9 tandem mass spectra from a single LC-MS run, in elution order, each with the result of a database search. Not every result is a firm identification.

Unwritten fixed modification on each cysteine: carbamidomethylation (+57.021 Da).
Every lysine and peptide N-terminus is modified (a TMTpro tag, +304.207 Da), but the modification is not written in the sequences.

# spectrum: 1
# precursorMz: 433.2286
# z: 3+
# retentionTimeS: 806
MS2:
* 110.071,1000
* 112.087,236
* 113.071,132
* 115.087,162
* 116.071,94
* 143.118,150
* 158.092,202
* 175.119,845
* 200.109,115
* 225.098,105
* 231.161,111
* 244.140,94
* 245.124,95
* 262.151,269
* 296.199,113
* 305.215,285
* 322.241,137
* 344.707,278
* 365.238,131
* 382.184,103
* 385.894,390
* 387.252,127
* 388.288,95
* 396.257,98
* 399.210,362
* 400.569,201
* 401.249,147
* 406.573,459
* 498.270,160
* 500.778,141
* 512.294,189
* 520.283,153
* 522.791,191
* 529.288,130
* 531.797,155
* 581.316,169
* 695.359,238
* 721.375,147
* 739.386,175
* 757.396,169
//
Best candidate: RGTS[Phospho]LHSR
Confidence in the match: 0.95
Alternatives: none close
Monoisotopic mass: 1296.6624 Da
Labelled peaks: 110.07 Imm-H, 175.12 y1, 399.21 y3, 305.22 cleaved tag, 344.71 b4-98^2+, 262.15 y2, 112.09 Imm-R-17, 158.09 y1-17, 400.57 p-98^3+, 512.29 y4, 739.39 y7-98, 581.32 y5-98, 401.25 b5-98^2+, 200.11 y3^2+, 231.16 b1^2+, 225.10 HS internal, 382.18 y3-17, 245.12 y2-17, 244.14 y2-18

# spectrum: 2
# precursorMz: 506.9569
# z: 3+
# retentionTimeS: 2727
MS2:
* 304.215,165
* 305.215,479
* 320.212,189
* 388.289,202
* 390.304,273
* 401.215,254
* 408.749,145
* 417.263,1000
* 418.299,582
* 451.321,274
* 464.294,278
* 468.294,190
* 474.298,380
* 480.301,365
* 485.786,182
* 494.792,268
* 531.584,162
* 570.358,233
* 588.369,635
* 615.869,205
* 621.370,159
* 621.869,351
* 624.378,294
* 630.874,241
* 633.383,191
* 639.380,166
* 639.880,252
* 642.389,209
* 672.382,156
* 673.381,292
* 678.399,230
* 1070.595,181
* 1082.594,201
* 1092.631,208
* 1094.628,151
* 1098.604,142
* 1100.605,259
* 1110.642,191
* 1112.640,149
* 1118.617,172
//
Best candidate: IST[Phospho]PERK
Confidence in the match: 0.75
Alternatives: IS[Phospho]TPERK, 0.25
Labelled peaks (best match): 417.26 y4^2+, 588.37 b3-98, 418.30 b1, 305.22 cleaved tag, 474.30 p-98^3+, 451.32 y1, 390.30 a1, 485.79 b6-98^2+, 304.22 y2^2+, 408.75 y4-17^2+

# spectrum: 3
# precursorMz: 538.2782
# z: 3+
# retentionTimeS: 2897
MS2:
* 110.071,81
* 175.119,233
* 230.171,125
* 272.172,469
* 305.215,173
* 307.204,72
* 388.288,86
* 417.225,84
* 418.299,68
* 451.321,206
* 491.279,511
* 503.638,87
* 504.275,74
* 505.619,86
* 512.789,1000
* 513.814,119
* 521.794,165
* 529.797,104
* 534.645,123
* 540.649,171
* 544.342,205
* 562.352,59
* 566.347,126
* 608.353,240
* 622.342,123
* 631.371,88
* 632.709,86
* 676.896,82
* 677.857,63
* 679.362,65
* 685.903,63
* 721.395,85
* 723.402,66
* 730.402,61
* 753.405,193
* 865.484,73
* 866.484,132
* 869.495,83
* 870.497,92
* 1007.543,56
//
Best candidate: ADPYRPVAS[Phospho]PR
Confidence in the match: 0.90
Alternatives: none close
Monoisotopic mass: 1611.8095 Da
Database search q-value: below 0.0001
Labelled peaks: 512.79 y9-98^2+, 491.28 b2, 272.17 y2, 608.35 y6-98, 175.12 y1, 305.22 cleaved tag, 622.34 b9-98^2+, 505.62 p-98^3+, 417.23 PYR internal

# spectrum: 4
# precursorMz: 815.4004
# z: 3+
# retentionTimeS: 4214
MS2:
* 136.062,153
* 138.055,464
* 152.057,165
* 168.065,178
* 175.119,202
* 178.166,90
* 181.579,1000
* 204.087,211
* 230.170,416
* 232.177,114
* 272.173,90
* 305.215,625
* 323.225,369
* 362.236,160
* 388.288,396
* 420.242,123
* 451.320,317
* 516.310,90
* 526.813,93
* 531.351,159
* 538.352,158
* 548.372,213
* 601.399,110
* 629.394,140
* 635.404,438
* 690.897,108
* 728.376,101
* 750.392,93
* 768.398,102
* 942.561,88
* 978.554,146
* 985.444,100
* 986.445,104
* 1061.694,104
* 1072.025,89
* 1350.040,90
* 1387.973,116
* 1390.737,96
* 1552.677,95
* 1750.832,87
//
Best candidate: DYSEADGLSERTT[Phospho]PSK
Confidence in the match: 0.45
Alternatives: DYSEADGLS[Phospho]ERTTPSK, 0.15; DYS[Phospho]EADGLSERTTPSK, 0.10; DYSEADGLSERT[Phospho]TPSK, 0.10
Labelled peaks (best match): 305.22 cleaved tag, 635.40 y3, 451.32 y1, 538.35 y2, 420.24 b1, 986.45 b6 13C, 985.44 b6

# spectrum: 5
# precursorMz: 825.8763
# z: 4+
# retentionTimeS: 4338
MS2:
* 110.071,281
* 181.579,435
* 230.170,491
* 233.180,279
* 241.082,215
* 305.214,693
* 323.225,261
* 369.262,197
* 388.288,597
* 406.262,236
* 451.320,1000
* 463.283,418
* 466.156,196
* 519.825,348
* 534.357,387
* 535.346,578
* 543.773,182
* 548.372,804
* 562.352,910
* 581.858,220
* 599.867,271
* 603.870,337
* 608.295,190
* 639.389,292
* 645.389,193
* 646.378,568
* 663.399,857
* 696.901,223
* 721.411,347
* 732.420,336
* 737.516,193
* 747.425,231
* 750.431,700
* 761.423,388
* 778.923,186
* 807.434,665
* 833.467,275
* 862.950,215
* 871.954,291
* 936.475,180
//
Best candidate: TGVTSTS[Phospho]DS[Phospho]EEEGDDQEGEKK
Confidence in the match: 0.50
Alternatives: TGVTST[Phospho]S[Phospho]DSEEEGDDQEGEKK, 0.20; TGVTST[Phospho]SDS[Phospho]EEEGDDQEGEKK, 0.15
Labelled peaks (best match): 451.32 y1, 562.35 b3, 663.40 b4, 750.43 b5, 305.21 cleaved tag, 807.43 y9^2+, 535.35 y4^2+, 463.28 b2, 534.36 a3, 721.41 y7^2+, 732.42 b5-18, 871.95 y10^2+, 833.47 b6-18, 599.87 y5^2+, 406.26 b1, 862.95 y10-18^2+, 645.39 b4-18, 778.92 y8^2+, 936.48 y11^2+

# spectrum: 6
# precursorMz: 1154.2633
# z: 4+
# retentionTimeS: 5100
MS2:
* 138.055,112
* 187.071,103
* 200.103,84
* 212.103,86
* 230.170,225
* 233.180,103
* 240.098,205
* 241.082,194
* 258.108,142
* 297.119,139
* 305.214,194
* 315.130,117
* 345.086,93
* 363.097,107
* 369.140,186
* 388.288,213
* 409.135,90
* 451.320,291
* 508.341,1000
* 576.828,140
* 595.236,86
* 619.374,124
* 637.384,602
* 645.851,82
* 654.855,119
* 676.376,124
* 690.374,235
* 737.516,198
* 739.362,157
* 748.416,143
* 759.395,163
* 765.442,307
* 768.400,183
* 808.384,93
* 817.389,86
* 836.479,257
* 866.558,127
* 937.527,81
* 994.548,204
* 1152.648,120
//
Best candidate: KEGGGDS[Phospho]SASS[Phospho]PTEEEQEQGEIGACSDEGTAQEGK
Confidence in the match: 0.40
Alternatives: KEGGGDSS[Phospho]ASS[Phospho]PTEEEQEQGEIGACSDEGTAQEGK, 0.30; KEGGGDS[Phospho]SAS[Phospho]SPTEEEQEQGEIGACSDEGTAQEGK, 0.05; KEGGGDSS[Phospho]AS[Phospho]SPTEEEQEQGEIGACSDEGTAQEGK, 0.05
Labelled peaks (best match): 508.34 y2, 637.38 y3, 765.44 y4, 451.32 y1, 836.48 y5, 690.37 b9-98^2+, 240.10 EQ-18 internal, 994.55 y7, 737.52 b1, 305.21 cleaved tag, 739.36 b9^2+, 748.42 y4-17, 258.11 EQ internal, 576.83 b6^2+, 297.12 EQG-18 internal, 866.56 b2, 619.37 y3-18, 1152.65 b6, 654.86 b8-98^2+, 315.13 EQG internal, 363.10 CSD internal, 187.07 EG internal, 345.09 CSD-18 internal, 817.39 b11-98^2+, 200.10 AQ internal, 937.53 y6

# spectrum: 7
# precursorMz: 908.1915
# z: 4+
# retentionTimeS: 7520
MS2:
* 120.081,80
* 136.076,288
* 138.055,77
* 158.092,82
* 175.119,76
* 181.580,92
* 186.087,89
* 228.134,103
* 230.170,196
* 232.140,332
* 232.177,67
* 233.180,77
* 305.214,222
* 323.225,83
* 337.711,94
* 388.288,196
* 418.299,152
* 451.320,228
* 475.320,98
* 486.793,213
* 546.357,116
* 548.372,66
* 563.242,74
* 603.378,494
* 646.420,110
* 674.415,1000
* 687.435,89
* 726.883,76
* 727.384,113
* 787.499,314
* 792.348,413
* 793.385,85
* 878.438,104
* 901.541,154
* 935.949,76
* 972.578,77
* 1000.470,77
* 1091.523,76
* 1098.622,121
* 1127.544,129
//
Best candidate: LGAGALNAGSYAS[Phospho]LEDTSDKLDGTASEDGR
Confidence in the match: 0.55
Alternatives: LGAGALNAGS[Phospho]YASLEDTSDKLDGTASEDGR, 0.35; LGAGALNAGSY[Phospho]ASLEDTSDKLDGTASEDGR, 0.10
Labelled peaks (best match): 674.42 b5, 603.38 b4, 792.35 y8, 232.14 y2, 787.50 b6, 136.08 Imm-Y, 305.21 cleaved tag, 901.54 b7, 418.30 b1, 1098.62 b10-18, 546.36 b3, 727.38 y11^2+ 13C, 646.42 a5, 878.44 y14^2+, 228.13 LN internal, 475.32 b2, 186.09 NA internal, 158.09 y1-17, 972.58 b8, 1000.47 y16^2+, 1091.52 y18-98^2+, 935.95 y15^2+, 726.88 y11^2+, 175.12 y1, 563.24 y5

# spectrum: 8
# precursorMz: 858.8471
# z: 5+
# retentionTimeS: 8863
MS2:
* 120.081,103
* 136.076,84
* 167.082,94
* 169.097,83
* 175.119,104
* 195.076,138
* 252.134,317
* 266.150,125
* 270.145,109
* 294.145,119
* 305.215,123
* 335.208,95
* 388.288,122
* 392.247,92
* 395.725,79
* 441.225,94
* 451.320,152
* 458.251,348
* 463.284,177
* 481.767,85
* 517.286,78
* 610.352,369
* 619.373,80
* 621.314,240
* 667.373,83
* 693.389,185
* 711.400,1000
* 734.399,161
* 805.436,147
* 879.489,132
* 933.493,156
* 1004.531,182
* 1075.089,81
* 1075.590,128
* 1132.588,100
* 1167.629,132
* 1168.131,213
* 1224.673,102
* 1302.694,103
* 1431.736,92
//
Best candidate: SAFTPAT[Phospho]ATGSSPSPVLGQGEKVEGLQAQALYPWR
Confidence in the match: 0.65
Alternatives: SAFTPATATGSS[Phospho]PSPVLGQGEKVEGLQAQALYPWR, 0.15; SAFTPATATGSSPS[Phospho]PVLGQGEKVEGLQAQALYPWR, 0.10
Labelled peaks (best match): 711.40 b4, 610.35 b3, 458.25 y3, 252.13 TPA-18 internal, 621.31 y4, 1168.13 y18^2+ 13C, 693.39 b4-18, 1004.53 y8, 463.28 b2, 734.40 y5, 933.49 y7, 805.44 y6, 879.49 b6, 1167.63 y18^2+, 1075.59 y16^2+ 13C, 305.22 cleaved tag, 270.15 TPA internal, 175.12 y1, 1302.69 y11, 120.08 Imm-F, 1132.59 y9, 441.23 y3-17, 392.25 b1, 1431.74 y12, 136.08 Imm-Y, 169.10 PA internal, 1075.09 y16^2+, 619.37 GEK internal

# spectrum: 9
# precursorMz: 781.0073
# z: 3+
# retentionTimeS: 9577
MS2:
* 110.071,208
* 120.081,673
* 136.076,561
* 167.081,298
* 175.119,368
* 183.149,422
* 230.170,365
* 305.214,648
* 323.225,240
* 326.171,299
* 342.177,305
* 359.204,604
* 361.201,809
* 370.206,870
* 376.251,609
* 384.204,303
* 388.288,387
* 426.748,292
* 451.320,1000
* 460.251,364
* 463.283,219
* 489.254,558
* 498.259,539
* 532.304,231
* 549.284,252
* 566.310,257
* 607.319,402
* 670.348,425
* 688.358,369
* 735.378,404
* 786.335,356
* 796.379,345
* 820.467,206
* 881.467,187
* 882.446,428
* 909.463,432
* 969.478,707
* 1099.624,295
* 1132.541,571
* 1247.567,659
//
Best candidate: ASS[Phospho]SS[Phospho]PLDYSFQFTPSR
Confidence in the match: 0.50
Alternatives: ASSS[Phospho]S[Phospho]PLDYSFQFTPSR, 0.30; ASS[Phospho]S[Phospho]SPLDYSFQFTPSR, 0.15
Labelled peaks (best match): 969.48 y8, 120.08 Imm-F, 1247.57 y10, 305.21 cleaved tag, 376.25 b1, 359.20 y3, 1132.54 y9, 136.08 Imm-Y, 882.45 y7, 735.38 y6, 607.32 y5, 175.12 y1, 460.25 y4, 786.34 b5-98, 342.18 y3-17, 326.17 PLD internal, 532.30 b3-98, 463.28 b2

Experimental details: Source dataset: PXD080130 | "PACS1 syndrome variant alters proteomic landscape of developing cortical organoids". Source species: Homo sapiens. Proteolytic enzyme: trypsin. Spectra were acquired by HCD fragmentation; the instrument was Orbitrap Fusion Lumos.